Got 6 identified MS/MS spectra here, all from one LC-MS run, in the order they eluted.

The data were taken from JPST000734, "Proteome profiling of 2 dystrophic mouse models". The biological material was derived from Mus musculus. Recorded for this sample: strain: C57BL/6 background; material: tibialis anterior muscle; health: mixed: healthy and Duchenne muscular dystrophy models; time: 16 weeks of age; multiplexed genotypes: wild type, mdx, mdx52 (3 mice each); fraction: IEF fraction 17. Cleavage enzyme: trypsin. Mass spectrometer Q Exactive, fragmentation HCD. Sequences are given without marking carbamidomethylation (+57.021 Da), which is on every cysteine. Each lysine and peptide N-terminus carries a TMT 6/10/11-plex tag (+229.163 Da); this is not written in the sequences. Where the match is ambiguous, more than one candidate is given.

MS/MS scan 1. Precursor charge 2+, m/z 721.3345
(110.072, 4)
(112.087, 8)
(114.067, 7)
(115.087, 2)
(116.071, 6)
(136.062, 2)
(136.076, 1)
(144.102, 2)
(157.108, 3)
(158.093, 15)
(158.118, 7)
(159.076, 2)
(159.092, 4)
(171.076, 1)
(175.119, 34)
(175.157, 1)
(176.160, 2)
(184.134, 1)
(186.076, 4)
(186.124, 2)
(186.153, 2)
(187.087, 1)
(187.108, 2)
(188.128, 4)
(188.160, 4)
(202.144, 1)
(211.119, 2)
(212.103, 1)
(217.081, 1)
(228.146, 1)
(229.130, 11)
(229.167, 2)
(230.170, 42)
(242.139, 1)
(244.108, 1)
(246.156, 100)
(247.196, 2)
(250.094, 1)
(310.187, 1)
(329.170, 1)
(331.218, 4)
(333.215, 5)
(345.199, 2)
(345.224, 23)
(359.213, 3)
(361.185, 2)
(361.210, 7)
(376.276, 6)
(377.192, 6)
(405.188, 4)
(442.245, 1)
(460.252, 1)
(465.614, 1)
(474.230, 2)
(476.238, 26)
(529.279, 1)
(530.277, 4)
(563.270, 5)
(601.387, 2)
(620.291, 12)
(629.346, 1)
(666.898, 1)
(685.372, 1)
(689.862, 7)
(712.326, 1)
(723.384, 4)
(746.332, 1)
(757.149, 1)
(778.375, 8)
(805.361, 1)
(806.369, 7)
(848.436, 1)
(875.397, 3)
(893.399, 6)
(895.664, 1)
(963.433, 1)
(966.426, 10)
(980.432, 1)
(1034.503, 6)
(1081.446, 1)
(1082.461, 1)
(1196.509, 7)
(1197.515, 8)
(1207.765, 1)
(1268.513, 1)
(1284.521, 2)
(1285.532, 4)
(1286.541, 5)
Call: MDSGWSSTDAR
Confidence in the match: very strong, 99%
Modified residues: only the fixed ones | Elemental formula: C56[13C]4H93N16[15N]O22S | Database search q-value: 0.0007 | Source protein: Kinase suppressor of Ras 1 (Ksr1, Q61097) | Species: Mus musculus
Assigned peaks:
112.087 → R-NH3 immonium
157.108 → y1-H2O
158.093 → y1-NH3
159.092 → W immonium
175.119 → y1
217.081 → int TD
228.146 → y2-H2O
229.130 → y2-NH3
230.170 → tag ion
244.108 → int GW
246.156 → y2
333.215 → a1
361.185 → y3
361.210 → b1
476.238 → b2
563.270 → b3
620.291 → b4
712.326 → precursor-H2O^2+
778.375 → a5
806.369 → b5
875.397 → b6-H2O
893.399 → b6
966.426 → y9
980.432 → b7
1081.446 → y10
1196.509 → b9
1197.515 → b9 M+1

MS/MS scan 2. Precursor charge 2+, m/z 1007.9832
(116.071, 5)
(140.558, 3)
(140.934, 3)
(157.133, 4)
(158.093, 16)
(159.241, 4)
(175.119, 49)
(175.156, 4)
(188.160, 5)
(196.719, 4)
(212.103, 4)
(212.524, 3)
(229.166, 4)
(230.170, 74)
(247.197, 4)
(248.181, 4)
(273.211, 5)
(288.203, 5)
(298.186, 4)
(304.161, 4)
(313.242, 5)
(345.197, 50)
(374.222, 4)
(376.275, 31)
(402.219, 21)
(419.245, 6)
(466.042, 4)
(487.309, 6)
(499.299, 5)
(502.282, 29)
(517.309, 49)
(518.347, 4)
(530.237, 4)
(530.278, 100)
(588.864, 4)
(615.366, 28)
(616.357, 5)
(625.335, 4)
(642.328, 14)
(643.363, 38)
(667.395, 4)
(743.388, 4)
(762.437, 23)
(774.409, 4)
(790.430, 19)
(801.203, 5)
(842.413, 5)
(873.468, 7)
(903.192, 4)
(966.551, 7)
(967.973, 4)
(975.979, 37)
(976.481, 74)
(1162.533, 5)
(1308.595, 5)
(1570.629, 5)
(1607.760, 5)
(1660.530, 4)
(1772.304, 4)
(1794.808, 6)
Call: DGQIFM(ox)SACQDQTIR
Confidence in the match: very strong, 99%
Modified residues: oxidation on M6 | Elemental formula: C80[13C]4H136N23[15N]O29S2 | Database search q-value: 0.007 | Source protein: DDB1- and CUL4-associated factor 11 (Dcaf11, Q91VU6) | Species: Mus musculus
Assigned peaks:
158.093 → y1-NH3
175.119 → y1
230.170 → tag ion
288.203 → y2
345.197 → b1
374.222 → a2
402.219 → b2
499.299 → y4-H2O
502.282 → a3
517.309 → y4
530.278 → b3
615.366 → a4
643.363 → b4
762.437 → a5
790.430 → b5
873.468 → b6-CH4SO
975.979 → precursor-CH4SO^2+
976.481 → precursor-CH4SO^2+ M+1
1308.595 → y11-CH4SO

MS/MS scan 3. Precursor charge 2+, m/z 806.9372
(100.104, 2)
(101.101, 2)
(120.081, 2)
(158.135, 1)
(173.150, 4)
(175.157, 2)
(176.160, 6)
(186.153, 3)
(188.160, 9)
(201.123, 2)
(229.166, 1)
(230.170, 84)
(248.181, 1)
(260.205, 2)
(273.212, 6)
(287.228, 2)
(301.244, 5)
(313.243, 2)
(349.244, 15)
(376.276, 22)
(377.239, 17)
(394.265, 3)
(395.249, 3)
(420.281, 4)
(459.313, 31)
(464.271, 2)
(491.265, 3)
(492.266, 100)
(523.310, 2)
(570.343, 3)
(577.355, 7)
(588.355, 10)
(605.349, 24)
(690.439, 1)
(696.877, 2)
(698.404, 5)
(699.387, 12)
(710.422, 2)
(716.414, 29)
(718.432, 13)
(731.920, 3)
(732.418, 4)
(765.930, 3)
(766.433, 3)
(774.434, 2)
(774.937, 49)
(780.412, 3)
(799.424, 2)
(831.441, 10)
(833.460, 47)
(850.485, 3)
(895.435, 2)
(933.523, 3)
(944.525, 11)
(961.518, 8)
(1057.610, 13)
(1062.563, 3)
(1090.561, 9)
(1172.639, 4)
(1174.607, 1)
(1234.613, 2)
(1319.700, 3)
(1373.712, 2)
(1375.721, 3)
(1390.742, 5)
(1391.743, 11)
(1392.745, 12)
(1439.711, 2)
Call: FDILDQEM(ox)K
Confidence in the match: very strong, 99%
Modified residues: oxidation on M8 | Elemental formula: C66[13C]8H119N13[15N]2O22S | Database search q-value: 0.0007 | Source protein: Spectrin beta chain, erythrocytic (Sptb, P15508) | Species: Mus musculus
Assigned peaks:
120.081 → F immonium
230.170 → tag ion
349.244 → a1
376.276 → y1
377.239 → b1
459.313 → y2-CH4SO
464.271 → a2
492.266 → b2
523.310 → y2
577.355 → a3
588.355 → y3-CH4SO
605.349 → b3
690.439 → a4
716.414 → y4-CH4SO
718.432 → b4
774.937 → precursor-CH4SO^2+
780.412 → y4
831.441 → y5-CH4SO
833.460 → b5
895.435 → y5
933.523 → a6
944.525 → y6-CH4SO
961.518 → b6
1057.610 → y7-CH4SO
1062.563 → a7
1090.561 → b7
1172.639 → y8-CH4SO

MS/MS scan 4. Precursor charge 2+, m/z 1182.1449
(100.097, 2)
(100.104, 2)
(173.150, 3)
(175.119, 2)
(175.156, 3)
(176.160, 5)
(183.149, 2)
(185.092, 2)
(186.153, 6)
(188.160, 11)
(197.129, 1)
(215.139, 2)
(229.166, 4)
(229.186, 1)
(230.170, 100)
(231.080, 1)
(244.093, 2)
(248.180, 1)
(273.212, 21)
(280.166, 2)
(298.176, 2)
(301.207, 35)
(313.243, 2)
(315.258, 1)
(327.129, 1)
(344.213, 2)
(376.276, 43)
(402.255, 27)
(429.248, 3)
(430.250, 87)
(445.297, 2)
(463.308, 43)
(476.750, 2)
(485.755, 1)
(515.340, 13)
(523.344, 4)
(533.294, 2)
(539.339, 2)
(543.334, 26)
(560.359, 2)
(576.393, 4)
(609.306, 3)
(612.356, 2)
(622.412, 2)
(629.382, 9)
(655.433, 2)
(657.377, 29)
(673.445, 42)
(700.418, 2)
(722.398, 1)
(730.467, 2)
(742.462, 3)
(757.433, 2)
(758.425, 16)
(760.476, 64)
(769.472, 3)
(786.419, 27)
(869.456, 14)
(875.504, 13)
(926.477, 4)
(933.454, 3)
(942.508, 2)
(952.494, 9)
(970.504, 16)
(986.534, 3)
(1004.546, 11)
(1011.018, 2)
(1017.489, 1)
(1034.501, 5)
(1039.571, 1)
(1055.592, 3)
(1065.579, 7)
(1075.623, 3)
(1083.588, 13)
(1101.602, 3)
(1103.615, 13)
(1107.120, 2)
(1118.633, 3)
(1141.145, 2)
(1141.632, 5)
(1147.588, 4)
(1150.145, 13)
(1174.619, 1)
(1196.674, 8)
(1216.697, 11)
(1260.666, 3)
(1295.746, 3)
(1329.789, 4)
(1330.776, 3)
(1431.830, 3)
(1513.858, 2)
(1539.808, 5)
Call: AEINEM(ox)TIIVEDSPLSK
Confidence in the match: very strong, 99%
Modified residues: oxidation on M6 | Elemental formula: C97[13C]8H177N21[15N]2O35S | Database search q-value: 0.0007 | Source protein: Kelch-like protein 31 (Klhl31, Q8BWA5) | Species: Mus musculus
Assigned peaks:
185.092 → int SP
197.129 → int TI-H2O
215.139 → int TI
230.170 → tag ion
244.093 → int NE
273.212 → a1
280.166 → int SPL-H2O
298.176 → int SPL
301.207 → b1
376.276 → y1
402.255 → a2
430.250 → b2
445.297 → y2-H2O
463.308 → y2
515.340 → a3
543.334 → b3
576.393 → y3
629.382 → a4
655.433 → y4-H2O
657.377 → b4
673.445 → y4
742.462 → y5-H2O
758.425 → a5
760.476 → y5
786.419 → b5
869.456 → b6-CH4SO
875.504 → y6
933.454 → b6
970.504 → b7-CH4SO
986.534 → y7-H2O
1004.546 → y7
1034.501 → b7
1083.588 → b8-CH4SO
1103.615 → y8
1147.588 → b8
1150.145 → precursor-CH4SO^2+
1196.674 → b9-CH4SO
1216.697 → y9
1260.666 → b9
1295.746 → b10-CH4SO
1329.789 → y10
1513.858 → y12-CH4SO
1539.808 → b12-CH4SO

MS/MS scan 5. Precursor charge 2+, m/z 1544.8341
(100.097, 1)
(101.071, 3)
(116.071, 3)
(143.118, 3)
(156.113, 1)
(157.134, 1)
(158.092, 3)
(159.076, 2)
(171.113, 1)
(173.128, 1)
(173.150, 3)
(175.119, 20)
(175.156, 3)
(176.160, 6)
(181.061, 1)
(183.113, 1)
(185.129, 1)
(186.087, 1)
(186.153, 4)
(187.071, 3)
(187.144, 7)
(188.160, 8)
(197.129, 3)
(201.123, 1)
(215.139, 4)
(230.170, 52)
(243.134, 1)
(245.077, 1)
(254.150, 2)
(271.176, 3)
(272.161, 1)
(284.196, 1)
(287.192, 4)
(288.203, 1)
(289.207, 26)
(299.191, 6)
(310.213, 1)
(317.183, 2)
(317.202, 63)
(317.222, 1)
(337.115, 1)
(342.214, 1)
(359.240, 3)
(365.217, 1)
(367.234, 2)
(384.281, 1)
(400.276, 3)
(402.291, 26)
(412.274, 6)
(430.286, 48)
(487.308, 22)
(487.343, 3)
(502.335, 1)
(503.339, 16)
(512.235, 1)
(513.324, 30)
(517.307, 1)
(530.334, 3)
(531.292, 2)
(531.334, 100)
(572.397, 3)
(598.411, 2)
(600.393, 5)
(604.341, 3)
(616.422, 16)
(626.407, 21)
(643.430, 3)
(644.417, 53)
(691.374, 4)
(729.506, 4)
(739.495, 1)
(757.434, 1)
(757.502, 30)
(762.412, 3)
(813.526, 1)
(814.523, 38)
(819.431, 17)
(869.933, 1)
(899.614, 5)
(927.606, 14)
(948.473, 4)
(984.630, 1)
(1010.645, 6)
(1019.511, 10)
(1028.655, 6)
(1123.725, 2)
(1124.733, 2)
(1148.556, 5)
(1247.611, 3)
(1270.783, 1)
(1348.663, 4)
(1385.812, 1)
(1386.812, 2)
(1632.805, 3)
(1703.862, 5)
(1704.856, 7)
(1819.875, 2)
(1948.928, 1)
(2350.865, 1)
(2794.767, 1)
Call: SLTILGLTLEDAGQVTVEAEGASSSAALR
Confidence in the match: very strong, 99%
Modified residues: only the fixed ones | Elemental formula: C129[13C]4H227N34[15N]O48 | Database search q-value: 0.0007 | Source protein: Obscurin (Obscn, A2AAJ9) | Species: Mus musculus
Assigned peaks:
101.071 → Q immonium
143.118 → int LG-CO
157.134 → int AL-CO
158.092 → y1-NH3
159.076 → int AS
171.113 → int LG
173.128 → int VT-CO
175.119 → y1
183.113 → int VT-H2O
185.129 → int AL
186.087 → int GQ
187.071 → int DA
187.144 → int LT-CO
197.129 → int LT-H2O
201.123 → int VT
215.139 → int LT
230.170 → tag ion
243.134 → int LE
245.077 → int ED
254.150 → int GLT-H2O
271.176 → y2-NH3
272.161 → int GLT
284.196 → int ILG
288.203 → y2
289.207 → a1
317.202 → b1
342.214 → y3-NH3
359.240 → y3
402.291 → a2
412.274 → b2-H2O
430.286 → b2
503.339 → a3
513.324 → b3-H2O
517.307 → y5
531.334 → b3
604.341 → y6
616.422 → a4
626.407 → b4-H2O
644.417 → b4
691.374 → y7
729.506 → a5
739.495 → b5-H2O
757.502 → b5
762.412 → y8
814.523 → b6
819.431 → y9
899.614 → a7
927.606 → b7
948.473 → y10
1010.645 → b8-H2O
1019.511 → y11
1028.655 → b8
1123.725 → b9-H2O
1124.733 → b9-H2O M+1
1148.556 → y12
1247.611 → y13
1270.783 → b10
1348.663 → y14
1385.812 → b11
1386.812 → b11 M+1
1632.805 → y17
1703.862 → y18
1704.856 → y18 M+1

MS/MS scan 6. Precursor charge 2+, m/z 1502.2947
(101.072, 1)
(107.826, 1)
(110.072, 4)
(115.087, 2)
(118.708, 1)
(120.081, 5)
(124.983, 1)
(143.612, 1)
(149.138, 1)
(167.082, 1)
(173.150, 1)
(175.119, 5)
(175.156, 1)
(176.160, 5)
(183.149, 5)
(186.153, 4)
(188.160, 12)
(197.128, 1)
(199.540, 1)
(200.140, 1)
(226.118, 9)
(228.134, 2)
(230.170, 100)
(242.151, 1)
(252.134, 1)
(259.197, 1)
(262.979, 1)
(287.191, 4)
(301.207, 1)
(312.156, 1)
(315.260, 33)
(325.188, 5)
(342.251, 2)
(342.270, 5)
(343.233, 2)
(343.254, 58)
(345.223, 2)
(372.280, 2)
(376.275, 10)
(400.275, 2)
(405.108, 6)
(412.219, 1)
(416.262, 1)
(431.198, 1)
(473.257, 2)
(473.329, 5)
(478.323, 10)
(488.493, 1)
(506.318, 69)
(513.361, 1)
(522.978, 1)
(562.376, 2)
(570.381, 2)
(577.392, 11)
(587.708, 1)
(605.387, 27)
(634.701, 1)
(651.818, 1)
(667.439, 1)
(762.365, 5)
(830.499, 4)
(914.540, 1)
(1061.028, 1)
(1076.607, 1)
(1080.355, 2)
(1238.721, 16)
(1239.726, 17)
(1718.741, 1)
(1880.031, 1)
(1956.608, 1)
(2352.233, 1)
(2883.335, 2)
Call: IYVPQVCEDVFADPLNSAVQLAGLR
Confidence in the match: strong, 90%
Modified residues: only the fixed ones | Elemental formula: C132[13C]4H216N33[15N]O40S | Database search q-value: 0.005 | Source protein: Armadillo repeat-containing protein 10 (Armc10, Q9D0L7) | Species: Mus musculus
Assigned peaks:
101.072 → Q immonium
120.081 → F immonium
175.119 → y1
197.128 → int VP
200.140 → int QV-CO
226.118 → int PQ
228.134 → int QV
230.170 → tag ion
242.151 → int QL
315.260 → a1
325.188 → int VPQ
343.254 → b1
345.223 → y3
405.108 → int CED
412.219 → int PLNS
416.262 → y4
478.323 → a2
506.318 → b2
577.392 → a3
605.387 → b3
830.499 → b5
914.540 → y9
1238.721 → y12
1239.726 → y12 M+1